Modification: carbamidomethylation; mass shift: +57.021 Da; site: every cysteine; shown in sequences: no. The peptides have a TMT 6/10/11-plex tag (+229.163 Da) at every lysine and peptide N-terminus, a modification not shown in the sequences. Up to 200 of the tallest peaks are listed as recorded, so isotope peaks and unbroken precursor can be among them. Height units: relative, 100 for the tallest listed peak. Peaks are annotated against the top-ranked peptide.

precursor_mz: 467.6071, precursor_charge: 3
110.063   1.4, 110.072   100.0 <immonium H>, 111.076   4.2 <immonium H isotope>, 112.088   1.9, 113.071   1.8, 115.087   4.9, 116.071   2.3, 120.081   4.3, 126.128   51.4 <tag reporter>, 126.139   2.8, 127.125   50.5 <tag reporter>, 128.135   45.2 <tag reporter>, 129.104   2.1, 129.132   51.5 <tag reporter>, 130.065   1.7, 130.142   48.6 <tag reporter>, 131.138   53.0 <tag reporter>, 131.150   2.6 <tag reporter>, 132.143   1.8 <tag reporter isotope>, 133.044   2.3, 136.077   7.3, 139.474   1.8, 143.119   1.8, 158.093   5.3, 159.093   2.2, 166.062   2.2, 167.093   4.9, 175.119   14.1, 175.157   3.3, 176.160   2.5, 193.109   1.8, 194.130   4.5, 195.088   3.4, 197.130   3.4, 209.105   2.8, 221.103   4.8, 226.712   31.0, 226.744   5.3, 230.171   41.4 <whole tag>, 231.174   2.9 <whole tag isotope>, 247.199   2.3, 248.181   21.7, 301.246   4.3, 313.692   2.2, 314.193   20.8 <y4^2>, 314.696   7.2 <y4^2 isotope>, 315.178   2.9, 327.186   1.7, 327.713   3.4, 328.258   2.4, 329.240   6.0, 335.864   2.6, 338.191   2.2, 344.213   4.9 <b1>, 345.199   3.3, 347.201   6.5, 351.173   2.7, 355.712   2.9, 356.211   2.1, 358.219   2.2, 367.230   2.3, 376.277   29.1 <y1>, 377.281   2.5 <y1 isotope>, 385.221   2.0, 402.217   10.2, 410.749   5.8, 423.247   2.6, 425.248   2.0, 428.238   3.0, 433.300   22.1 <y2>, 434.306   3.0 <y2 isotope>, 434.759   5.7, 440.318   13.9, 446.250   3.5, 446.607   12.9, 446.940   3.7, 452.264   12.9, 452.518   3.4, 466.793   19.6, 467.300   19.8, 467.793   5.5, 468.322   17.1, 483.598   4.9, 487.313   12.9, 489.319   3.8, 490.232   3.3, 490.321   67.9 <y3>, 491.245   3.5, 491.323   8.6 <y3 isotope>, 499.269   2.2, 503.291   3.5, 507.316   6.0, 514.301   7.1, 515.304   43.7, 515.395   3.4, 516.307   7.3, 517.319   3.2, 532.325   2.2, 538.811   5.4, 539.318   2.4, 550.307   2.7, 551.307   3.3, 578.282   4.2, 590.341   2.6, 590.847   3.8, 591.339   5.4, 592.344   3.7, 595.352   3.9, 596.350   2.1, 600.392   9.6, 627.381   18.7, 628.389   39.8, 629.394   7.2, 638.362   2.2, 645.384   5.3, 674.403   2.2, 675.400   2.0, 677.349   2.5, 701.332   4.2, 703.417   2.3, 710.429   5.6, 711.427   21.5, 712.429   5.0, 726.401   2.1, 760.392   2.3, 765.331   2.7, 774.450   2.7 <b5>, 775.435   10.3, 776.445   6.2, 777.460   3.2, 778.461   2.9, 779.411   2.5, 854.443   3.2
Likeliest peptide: NGLLM[Oxidation]HGGK, probability 0.90
Modified residues: oxidation on M5
Elemental formula: C55[13C]8H107N15[15N]2O16S
Calculated mass: 1399.8012 Da
Precursor mass error: -1.2 ppm
Share of listed intensity explained: 49%
Observed mass: 1399.799 Da

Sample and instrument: Derived from Arabidopsis thaliana. The sample: material: whole seedlings. enzyme=trypsin. Fragmentation: HCD; instrument: Q Exactive.